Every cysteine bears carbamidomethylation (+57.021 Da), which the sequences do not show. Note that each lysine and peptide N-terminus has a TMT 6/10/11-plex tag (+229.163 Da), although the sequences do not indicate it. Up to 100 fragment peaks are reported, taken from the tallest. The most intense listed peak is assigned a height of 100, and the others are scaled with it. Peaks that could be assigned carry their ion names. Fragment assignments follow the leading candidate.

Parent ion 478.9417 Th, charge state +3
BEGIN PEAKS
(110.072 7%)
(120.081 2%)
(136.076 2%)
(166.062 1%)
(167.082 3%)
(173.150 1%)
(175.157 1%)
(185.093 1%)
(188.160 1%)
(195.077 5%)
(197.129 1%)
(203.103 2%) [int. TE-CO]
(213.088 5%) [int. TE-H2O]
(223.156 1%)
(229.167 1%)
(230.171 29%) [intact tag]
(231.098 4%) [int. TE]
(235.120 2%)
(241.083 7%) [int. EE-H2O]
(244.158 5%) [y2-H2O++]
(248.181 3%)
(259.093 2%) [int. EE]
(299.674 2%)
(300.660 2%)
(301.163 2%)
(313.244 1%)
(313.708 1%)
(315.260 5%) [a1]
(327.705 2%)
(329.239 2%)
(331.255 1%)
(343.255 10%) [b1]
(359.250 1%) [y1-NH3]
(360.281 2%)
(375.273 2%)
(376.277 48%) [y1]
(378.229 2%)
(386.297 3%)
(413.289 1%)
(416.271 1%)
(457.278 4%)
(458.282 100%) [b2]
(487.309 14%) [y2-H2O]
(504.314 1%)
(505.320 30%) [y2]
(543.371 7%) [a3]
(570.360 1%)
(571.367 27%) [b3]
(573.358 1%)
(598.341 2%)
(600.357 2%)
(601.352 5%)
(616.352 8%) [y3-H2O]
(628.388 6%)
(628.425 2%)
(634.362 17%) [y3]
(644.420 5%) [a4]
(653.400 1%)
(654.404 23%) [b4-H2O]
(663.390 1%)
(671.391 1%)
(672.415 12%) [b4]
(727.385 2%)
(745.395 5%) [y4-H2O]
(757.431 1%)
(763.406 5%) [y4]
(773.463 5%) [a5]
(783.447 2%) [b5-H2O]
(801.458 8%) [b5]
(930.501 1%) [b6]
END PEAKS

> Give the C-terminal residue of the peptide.
It is lysine (K).

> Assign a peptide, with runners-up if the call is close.
#1 LN(deam)LTEEEK, 99%

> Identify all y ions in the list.
y1, y2, y3 and y4.